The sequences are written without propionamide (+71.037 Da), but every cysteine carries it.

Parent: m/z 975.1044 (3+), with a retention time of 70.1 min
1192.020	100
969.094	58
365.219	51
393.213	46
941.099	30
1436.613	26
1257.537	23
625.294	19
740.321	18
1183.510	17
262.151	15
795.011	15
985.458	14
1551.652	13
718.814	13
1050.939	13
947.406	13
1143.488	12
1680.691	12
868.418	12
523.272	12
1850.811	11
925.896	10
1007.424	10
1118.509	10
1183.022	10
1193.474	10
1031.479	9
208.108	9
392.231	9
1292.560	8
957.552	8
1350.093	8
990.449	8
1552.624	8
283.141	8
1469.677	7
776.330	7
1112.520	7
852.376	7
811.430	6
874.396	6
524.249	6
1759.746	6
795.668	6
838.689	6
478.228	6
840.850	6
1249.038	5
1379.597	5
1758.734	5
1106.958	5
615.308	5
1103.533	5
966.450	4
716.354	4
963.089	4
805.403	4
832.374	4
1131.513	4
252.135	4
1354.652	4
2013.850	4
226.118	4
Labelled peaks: {"y21^2": 1192.020, "precursor-H2O^3": 969.094, "b4-NH3": 393.213, "y12": 1436.613, "y22^2": 1257.537, "y5": 625.294, "y6": 740.321, "y21-NH3^2": 1183.510, "y2": 262.151, "y13": 1551.652, "y12^2": 718.814, "y18^2": 1050.939, "y20^2": 1143.488, "y14": 1680.691, "y7": 868.418, "b5-H2O": 523.272, "y16": 1850.811, "y16^2": 925.896, "y17^2": 1007.424, "y9": 1118.509, "y21-H2O^2": 1183.022, "y8": 1031.479, "b2-H2O": 208.108, "b4-H2O": 392.231, "y10": 1292.560, "int. PGQ": 283.141, "b14-H2O": 1469.677, "y13^2": 776.330, "b11-H2O": 1112.520, "b5-NH3": 524.249, "y4": 478.228, "y14^2": 840.850, "y22-NH3^2": 1249.038, "y11": 1379.597, "b8-H2O": 805.403, "b13-H2O": 1354.652, "y17": 2013.850, "b2": 226.118}
Candidate peptides:
1. QPAIMPGQSYGLEDGSCSYKDFSESR [0.99]
Monoisotopic mass: 2922.2800 Da
Mass error: +3.9 ppm
Cleavages seen: 19 of 25
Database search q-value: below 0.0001
Protein's organism: Homo sapiens
Observed mass: 2922.291 Da

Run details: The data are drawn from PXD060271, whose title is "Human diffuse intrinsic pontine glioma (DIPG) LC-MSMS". Taxon: Homo sapiens. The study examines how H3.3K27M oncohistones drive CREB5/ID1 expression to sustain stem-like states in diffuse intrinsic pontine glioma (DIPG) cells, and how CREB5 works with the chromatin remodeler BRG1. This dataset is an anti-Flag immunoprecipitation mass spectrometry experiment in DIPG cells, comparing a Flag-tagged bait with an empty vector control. The proteins were cleaved with trypsin. These are HCD spectra acquired on Q Exactive HF.